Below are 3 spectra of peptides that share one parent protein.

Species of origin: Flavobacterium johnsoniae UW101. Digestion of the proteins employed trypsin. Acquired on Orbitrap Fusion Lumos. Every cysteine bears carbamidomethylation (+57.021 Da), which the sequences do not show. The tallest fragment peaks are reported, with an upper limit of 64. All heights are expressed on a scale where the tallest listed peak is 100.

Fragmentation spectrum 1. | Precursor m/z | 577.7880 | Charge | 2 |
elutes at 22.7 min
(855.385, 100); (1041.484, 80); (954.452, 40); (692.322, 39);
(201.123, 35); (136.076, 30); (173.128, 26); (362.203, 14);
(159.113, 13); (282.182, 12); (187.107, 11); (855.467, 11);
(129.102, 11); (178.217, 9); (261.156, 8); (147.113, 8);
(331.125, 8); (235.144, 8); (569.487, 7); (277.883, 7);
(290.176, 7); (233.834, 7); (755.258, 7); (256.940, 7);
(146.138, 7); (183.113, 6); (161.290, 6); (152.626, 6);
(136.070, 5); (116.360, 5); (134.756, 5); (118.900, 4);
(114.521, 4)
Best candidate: ISVYDNTTNK
Probability: 99%
Peaks accounted for: 855.39: y7; 1041.48: y9; 954.45: y8; 692.32: b6; 201.12: b2; 136.08: imm Y; 173.13: a2; 362.20: y3; 159.11: int. SV-CO; 282.18: b3-H2O; 187.11: int. SV; 129.10: y1-H2O; 261.16: y2; 147.11: y1; 331.13: int. DNT; 183.11: b2-H2O

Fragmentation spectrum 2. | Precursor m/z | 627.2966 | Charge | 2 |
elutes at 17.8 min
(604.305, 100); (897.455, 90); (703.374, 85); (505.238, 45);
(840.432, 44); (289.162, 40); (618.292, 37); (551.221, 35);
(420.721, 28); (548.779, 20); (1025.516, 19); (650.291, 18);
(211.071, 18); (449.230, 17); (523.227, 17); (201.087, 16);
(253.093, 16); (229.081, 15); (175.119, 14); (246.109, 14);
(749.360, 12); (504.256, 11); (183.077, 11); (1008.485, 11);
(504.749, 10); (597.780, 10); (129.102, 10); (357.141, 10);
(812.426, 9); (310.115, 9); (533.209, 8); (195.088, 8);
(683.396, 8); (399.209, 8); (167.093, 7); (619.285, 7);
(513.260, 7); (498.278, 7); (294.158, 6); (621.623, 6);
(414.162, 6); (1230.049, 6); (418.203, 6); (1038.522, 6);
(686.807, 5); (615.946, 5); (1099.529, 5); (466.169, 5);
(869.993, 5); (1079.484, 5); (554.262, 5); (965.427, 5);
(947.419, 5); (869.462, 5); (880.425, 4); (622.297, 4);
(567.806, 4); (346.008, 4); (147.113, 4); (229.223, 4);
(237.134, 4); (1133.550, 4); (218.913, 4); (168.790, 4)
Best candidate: [Acetyl]-DAQGHVVSENR
Probability: 85%
Peaks accounted for: 604.31: y5; 897.46: y8; 703.37: y6; 505.24: y4; 840.43: y7; 289.16: y2; 618.29: parent-H2O²⁺; 551.22: b5; 420.72: y7²⁺; 548.78: y10²⁺; 1025.52: y9; 650.29: b6; 211.07: b2-H2O; 449.23: y8²⁺; 523.23: a5; 201.09: a2; 229.08: b2; 175.12: y1; 749.36: b7; 504.26: y9-H2O²⁺; 1008.49: y9-NH3; 504.75: y9-NH3²⁺; 357.14: b3; 533.21: b5-H2O; 195.09: int. GH; 167.09: int. GH-CO; 513.26: y9²⁺; 294.16: int. GHV; 414.16: b4; 418.20: y3; 1079.48: b10; 965.43: b9; 947.42: b9-H2O; 880.43: y8-NH3; 622.30: a6; 237.13: int. HV

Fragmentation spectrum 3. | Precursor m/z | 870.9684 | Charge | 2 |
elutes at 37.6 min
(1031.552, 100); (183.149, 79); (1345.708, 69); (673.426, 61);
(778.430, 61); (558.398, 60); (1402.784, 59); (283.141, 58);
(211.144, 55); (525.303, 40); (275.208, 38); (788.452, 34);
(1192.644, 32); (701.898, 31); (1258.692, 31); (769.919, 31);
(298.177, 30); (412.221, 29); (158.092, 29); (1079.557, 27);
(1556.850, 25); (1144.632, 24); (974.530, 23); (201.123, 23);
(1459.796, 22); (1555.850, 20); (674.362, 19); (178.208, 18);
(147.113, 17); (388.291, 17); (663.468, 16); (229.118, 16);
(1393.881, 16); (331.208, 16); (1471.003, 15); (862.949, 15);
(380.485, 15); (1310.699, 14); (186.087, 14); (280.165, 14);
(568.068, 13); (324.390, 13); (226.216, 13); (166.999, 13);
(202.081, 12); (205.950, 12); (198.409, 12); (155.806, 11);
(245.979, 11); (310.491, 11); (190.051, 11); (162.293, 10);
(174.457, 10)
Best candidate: NAPLSNLGWDN[Deamidated]GLLKK
Probability: 99%
Peaks accounted for: 1031.55: y9; 183.15: int. PL-CO; 1345.71: y12; 673.43: y6; 778.43: y14²⁺; 558.40: y5; 283.14: b3; 211.14: int. PL; 525.30: int. PLSNL; 275.21: y2; 788.45: y7; 769.92: y14-NH3²⁺; 298.18: int. PLS; 412.22: int. PLSN; 158.09: a2; 1556.85: y14 M+1; 1144.63: y10; 974.53: y8; 201.12: int. LS; 1555.85: y14; 147.11: y1; 388.29: y3; 186.09: b2; 280.17: int. PLS-H2O; 202.08: int. SN

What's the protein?
YD repeat protein (Fjoh_2667, A5FDH9).

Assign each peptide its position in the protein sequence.
ISVYDNTTNK (531-540), NAPLSNLGWDNGLLKK (745-760), DAQGHVVSENR (1137-1147).

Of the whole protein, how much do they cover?
37 of 1152 residues; coverage 3%.